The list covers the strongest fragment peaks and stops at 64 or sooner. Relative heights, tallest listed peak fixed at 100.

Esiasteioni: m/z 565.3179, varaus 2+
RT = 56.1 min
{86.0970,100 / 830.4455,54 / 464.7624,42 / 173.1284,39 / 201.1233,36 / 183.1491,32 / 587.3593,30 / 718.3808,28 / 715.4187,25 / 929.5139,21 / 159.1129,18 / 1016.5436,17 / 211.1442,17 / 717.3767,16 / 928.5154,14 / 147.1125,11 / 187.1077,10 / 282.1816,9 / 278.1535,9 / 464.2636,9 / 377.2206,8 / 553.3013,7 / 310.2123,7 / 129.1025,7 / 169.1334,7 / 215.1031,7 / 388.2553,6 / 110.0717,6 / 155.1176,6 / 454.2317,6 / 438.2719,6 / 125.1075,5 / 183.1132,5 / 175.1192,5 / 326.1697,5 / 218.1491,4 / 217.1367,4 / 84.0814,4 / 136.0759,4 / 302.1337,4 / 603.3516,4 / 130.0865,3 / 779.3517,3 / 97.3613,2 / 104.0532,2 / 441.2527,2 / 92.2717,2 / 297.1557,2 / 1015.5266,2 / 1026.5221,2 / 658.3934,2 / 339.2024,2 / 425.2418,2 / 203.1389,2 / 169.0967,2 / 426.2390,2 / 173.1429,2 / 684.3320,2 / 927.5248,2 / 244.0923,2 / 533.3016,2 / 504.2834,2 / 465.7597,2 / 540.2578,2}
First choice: LSVDGAPLVMK
Confidence in the match: 99%
Monoisotopic mass: 1128.6213 Da
Precursor mass error: -0.0 ppm
Bonds covered: 9 of 10
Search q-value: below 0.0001
Source protein: propionyl-CoA carboxylase (Pden_3684, A1B8A7)
Neutral mass: 1128.621 Da
Order not shown by the fragments: P7-L8
What each peak is: 86.0970 (imm(L/I)), 830.4455 (y(8)), 173.1284 (a(2)), 201.1233 (b(2)), 183.1491 (PL-CO internal), 587.3593 (y(5)), 715.4187 (y(7)), 929.5139 (y(9)), 159.1129 (SV-CO internal), 1016.5436 (y(10)), 211.1442 (PL internal), 147.1125 (y(1)), 187.1077 (SV internal), 282.1816 (b(3)-H2O), 278.1535 (y(2)), 377.2206 (y(3)), 310.2123 (PLV internal), 129.1025 (y(1)-H2O), 215.1031 (VD internal), 454.2317 (b(5)-H2O), 183.1132 (b(2)-H2O), 84.0814 (imm(K-NH3)), 302.1337 (SVD internal), 130.0865 (y(1)-NH3), 104.0532 (imm(M)), 441.2527 (PLVM internal), 658.3934 (y(6)), 339.2024 (GAPL internal), 169.0967 (AP internal), 244.0923 (DGA internal)

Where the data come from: Species of origin: Paracoccus denitrificans SD1. The sample: material: cells. For digestion, trypsin was used. Recorded with HCD fragmentation (instrument: Orbitrap Exploris 480).